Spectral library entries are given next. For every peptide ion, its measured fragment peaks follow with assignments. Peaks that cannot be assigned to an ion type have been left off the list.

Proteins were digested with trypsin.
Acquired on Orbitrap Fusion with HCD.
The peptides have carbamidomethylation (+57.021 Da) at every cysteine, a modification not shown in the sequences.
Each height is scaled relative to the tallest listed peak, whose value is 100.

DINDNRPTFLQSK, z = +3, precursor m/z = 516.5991
130.087 7 y(1)-NH3+
147.113 14 y(1)+
173.092 14 y(3)-NH3++
201.124 100 a(2)+
228.135 4 internal IN
229.119 12 b(2)+
234.145 13 y(2)+
242.150 5 internal LQ
345.177 6 y(3)-NH3+
475.288 4 y(4)+
545.805 16 y(9)++
603.318 9 y(10)++
651.828 11 y(11)-NH3++
660.340 58 y(11)++
Match probability: 99%

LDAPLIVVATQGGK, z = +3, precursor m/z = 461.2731
129.102 40 y(1)-H2O+
130.086 18 y(1)-NH3+
147.113 36 y(1)+
187.108 15 y(2)-NH3+
201.123 31 a(2)+
204.134 19 y(2)+
229.118 24 b(2)+
261.157 48 y(3)+
282.181 14 internal APL
324.228 20 internal PLI
372.188 16 y(4)-NH3+
389.215 16 y(4)+
397.208 33 b(4)+
490.262 46 y(5)+
510.292 48 b(5)+
561.299 100 y(6)+
623.375 25 b(6)+
660.367 89 y(7)+
759.435 30 y(8)+
Match probability: 85%
Other possibilities: LEAPVIVVATQGGK	15%

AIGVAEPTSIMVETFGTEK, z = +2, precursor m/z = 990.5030
157.134 44 a(2)+
185.128 22 b(2)+
228.135 33 internal GVA
242.150 79 b(3)+
313.224 34 a(4)+
341.218 20 b(4)+
384.263 19 a(5)+
399.221 13 internal PTSI
412.257 20 b(5)+
581.294 20 y(5)+
682.339 16 y(6)+
811.384 26 y(7)+
910.448 16 y(8)+
1041.490 31 y(9)+
1241.607 21 y(11)+
1342.658 14 y(12)+
1439.711 95 y(13)+
1440.713 100 y(13)+ isotope
1568.756 18 y(14)+
1569.753 20 y(14)+ isotope
1570.756 29 y(14)+ 2nd isotope
1639.789 20 y(15)+
1640.794 37 y(15)+ isotope
Match probability: 99%

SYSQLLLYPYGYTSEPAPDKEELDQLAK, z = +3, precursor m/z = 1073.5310
216.097 18 internal SQ
218.150 6 y(2)+
223.107 36 a(2)+
227.175 7 internal LL
242.150 5 internal QL
251.102 27 b(2)+
329.182 13 internal SQL
331.234 6 y(3)+
338.135 7 b(3)+
340.259 6 internal LLL
442.266 12 y(4)-NH3+
448.182 16 b(4)-H2O+
459.293 15 y(4)+
466.193 15 b(4)+
481.209 7 internal YPYG
551.283 9 a(5)+
561.266 23 b(5)-H2O+
574.321 7 y(5)+
579.277 23 b(5)+
664.367 6 a(6)+
674.351 26 b(6)-H2O+
692.361 18 b(6)+
787.434 10 b(7)-H2O+
805.445 10 b(7)+
968.509 7 b(8)+
995.985 9 y(18)++
1126.040 100 y(20)++
1207.572 87 y(21)++
1264.113 42 y(22)++
1285.654 10 b(11)+
1320.655 39 y(23)++
1377.197 14 y(24)++
1453.751 34 y(13)+
Match probability: 99%

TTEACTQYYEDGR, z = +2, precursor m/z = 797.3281
136.075 63 immonium Y
175.119 100 y(1)+
185.092 78 b(2)-H2O+
203.102 25 b(2)+
232.140 34 y(2)+
314.134 34 b(3)-H2O+
639.274 39 y(5)+
802.339 32 y(6)+
1031.443 42 y(8)+
1191.473 55 y(9)+
1262.507 38 y(10)+
1391.553 31 y(11)+
Match probability: 99%

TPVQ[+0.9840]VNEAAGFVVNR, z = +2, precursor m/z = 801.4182
169.134 22 internal PV-CO
171.113 26 a(2)+
175.119 16 y(1)+
197.129 19 internal PV
199.108 27 b(2)+
201.124 7 internal VQ[+0.9840]-CO
229.119 10 internal VQ[+0.9840]
280.166 12 b(3)-H2O+
289.162 9 y(2)+
298.177 36 b(3)+
326.172 32 internal PVQ[+0.9840]
343.162 4 internal Q[+0.9840]VN
388.231 12 y(3)+
399.225 7 a(4)+
409.209 8 b(4)-H2O+
425.240 12 internal PVQ[+0.9840]V
427.219 57 b(4)+
487.299 10 y(4)+
498.293 10 a(5)+
508.277 6 b(5)-H2O+
526.288 17 b(5)+
634.368 5 y(5)+
640.331 5 b(6)+
691.389 32 y(6)+
750.895 8 y(14)++
762.427 37 y(7)+
769.374 7 b(7)+
792.414 4 parent-H2O++
792.910 5 parent-NH3++
833.464 50 y(8)+
962.505 30 y(9)+
1059.525 8 y(10)-NH3+
1076.548 100 y(10)+
1175.617 60 y(11)+
1196.590 8 b(12)-H2O+
1286.649 5 y(12)-H2O+
1287.643 8 y(12)-NH3+
1304.659 60 y(12)+
1403.726 24 y(13)+
Match probability: 99%